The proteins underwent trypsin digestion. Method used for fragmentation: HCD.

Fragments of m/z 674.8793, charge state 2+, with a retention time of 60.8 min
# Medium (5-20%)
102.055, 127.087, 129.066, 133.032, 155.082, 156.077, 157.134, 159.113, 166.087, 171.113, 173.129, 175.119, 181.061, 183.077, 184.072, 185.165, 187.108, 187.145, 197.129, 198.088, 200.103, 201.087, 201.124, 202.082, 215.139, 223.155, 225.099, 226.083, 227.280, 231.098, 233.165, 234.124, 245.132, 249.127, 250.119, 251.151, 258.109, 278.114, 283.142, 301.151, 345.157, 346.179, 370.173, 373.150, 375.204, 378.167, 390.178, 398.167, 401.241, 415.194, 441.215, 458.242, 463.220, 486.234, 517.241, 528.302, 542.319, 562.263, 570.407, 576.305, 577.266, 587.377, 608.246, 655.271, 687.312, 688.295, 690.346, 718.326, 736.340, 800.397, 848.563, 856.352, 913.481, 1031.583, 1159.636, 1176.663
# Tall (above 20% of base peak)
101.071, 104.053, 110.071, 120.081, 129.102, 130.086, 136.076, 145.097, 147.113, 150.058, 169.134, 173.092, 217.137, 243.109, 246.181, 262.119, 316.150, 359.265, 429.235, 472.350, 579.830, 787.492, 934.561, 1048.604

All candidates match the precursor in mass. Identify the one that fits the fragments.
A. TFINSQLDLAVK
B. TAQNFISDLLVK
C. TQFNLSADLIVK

B (TAQNFISDLLVK). Count the b and y ions that match: 3 for A, 13 for B and 5 for C.

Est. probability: 99%
Peak labels:
mz,ion
147.113,y1
246.181,y2
359.265,y3
472.350,y4
587.377,y5
787.492,y7
934.561,y8
1048.604,y9
1176.663,y10
173.092,b2
301.151,b3
415.194,b4
562.263,b5
129.102,y1-H2O
130.086,y1-NH3
1031.583,y9-NH3
1159.636,y10-NH3
579.830,y10-H2O++
155.082,b2-H2O
283.142,b3-H2O
398.167,b4-NH3
145.097,a2
316.150,internal ISD
375.204,internal NFI
390.178,internal QNF
429.235,internal ISDL
463.220,internal FISD
101.071,immonium Q
120.081,immonium F